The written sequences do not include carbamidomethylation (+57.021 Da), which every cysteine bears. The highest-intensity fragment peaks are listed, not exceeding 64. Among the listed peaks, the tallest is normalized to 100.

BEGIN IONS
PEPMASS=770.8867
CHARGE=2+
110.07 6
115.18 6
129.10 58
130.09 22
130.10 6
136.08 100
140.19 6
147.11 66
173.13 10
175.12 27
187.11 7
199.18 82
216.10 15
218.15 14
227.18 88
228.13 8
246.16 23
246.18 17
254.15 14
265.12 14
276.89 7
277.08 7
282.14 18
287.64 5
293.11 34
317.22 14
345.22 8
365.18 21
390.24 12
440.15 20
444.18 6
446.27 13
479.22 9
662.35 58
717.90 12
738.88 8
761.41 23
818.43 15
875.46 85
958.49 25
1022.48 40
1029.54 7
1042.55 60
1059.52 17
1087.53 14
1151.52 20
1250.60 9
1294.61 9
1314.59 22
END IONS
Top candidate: ILYEM(ox)GGVSETVAR (firm)
Modifications: oxidation on M5 | Chemical formula: C66H109N17O23S | Monoisotopic mass: 1539.7603 Da | Share of listed intensity explained: 63% | Precursor neutral mass: 1539.759 Da
Interpreted peaks:
ion	m/z
imm(Y)	136.08
y1	175.12
int(VS)	187.11
a2	199.18
b2	227.18
y2	246.16
int(YE-CO)	265.12
int(EM(ox))	277.08
int(YE)	293.11
y3	345.22
b3	390.24
int(YEM(ox))	440.15
y4	446.27
y6	662.35
y7	761.41
y8	818.43
y9	875.46
y10-CH4SO	958.49
y10	1022.48
y11-CH4SO	1087.53
y11	1151.52
y12-CH4SO	1250.60
y12	1314.59

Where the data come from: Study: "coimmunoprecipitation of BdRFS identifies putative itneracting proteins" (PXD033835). The sample under study is from Brachypodium distachyon. The sample: material: leaf; health: healthy; extract: co-immunoprecipitation eluate, in-gel trypsin digest. Digested with trypsin. Spectrometer: Q Exactive HF. Multiply charged fragments may be listed at their singly charged m/z, since the data were charge-deconvoluted.